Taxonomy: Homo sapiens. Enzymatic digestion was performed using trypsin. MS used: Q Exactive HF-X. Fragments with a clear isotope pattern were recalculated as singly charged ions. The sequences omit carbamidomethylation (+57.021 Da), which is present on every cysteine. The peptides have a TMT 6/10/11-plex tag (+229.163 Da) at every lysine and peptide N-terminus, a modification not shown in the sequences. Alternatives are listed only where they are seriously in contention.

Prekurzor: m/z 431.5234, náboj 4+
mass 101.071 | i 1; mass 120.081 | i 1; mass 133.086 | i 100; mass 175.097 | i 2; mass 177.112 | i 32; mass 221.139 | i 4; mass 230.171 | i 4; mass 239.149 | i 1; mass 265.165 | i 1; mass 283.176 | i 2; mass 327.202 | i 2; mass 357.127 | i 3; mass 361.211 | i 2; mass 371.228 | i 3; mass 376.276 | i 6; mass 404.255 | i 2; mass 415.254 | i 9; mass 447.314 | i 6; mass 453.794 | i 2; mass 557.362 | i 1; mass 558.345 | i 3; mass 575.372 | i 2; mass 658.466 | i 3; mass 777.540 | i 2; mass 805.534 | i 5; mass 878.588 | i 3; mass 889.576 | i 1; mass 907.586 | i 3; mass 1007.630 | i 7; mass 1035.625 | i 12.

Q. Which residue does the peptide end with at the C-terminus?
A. K, lysine.

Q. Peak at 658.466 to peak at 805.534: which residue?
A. The gap is 147.068, which matches phenylalanine (F), residue mass 147.068.

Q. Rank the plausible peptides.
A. KAFTELQAK
Confidence: 0.99

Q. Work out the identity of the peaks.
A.
101.07 immonium Q
120.08 immonium F
230.17 cleaved tag
376.28 y1
447.31 y2
453.79 b4²⁺
557.36 y3-H2O
558.35 y3-NH3
575.37 y3
658.47 b2
777.54 a3
805.53 b3
1007.63 a5
1035.63 b5

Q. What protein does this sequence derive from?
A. Prefoldin subunit 1 (PFDN1, O60925), residues 11 to 19.

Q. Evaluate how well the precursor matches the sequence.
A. Since the calculated m/z is 431.5235, the error works out to -0.2 ppm.

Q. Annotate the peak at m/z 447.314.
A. The ion y2 gives the peak at m/z 447.314; it corresponds to the last 2 residues (AK), charge 1+.